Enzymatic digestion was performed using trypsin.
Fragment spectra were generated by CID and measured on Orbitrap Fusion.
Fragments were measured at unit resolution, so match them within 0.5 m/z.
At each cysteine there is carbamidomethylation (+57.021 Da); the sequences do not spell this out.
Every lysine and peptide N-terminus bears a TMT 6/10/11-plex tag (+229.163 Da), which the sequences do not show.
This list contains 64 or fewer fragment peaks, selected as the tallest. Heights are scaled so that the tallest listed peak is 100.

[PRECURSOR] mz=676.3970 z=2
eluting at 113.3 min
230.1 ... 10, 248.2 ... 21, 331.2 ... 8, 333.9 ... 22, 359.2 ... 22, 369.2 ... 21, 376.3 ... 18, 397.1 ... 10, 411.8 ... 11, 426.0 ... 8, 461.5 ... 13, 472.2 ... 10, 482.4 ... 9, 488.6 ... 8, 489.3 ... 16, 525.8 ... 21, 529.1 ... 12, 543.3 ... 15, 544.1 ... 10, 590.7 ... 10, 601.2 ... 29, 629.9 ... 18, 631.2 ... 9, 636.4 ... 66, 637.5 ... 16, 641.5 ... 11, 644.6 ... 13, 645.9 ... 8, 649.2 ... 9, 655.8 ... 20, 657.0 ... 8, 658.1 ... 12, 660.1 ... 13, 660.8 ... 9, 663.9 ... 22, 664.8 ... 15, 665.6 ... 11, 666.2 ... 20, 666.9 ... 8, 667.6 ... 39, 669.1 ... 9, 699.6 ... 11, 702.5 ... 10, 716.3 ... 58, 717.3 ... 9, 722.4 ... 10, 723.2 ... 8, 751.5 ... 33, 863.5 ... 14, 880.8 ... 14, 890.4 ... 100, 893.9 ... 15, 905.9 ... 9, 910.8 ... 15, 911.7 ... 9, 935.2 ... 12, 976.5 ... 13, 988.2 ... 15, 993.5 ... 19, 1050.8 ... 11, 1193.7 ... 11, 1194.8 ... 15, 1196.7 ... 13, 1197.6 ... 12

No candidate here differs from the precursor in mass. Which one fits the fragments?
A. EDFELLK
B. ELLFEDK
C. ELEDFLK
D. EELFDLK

Candidate C. How many b and y ions does each candidate match? 6 for A, 6 for B, 12 for C and 9 for D.

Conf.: 99%
Ions assigned:
331.2 a1
359.2 b1 or y1-NH3
376.3 y1 or y4(2+)
472.2 b2
489.3 y2
601.2 b3
636.4 y3
637.5 y3 iso1
667.6 prec-H2O(2+)
716.3 b4
717.3 b4 iso1
751.5 y4
863.5 b5 or y5-NH3
976.5 b6
993.5 y6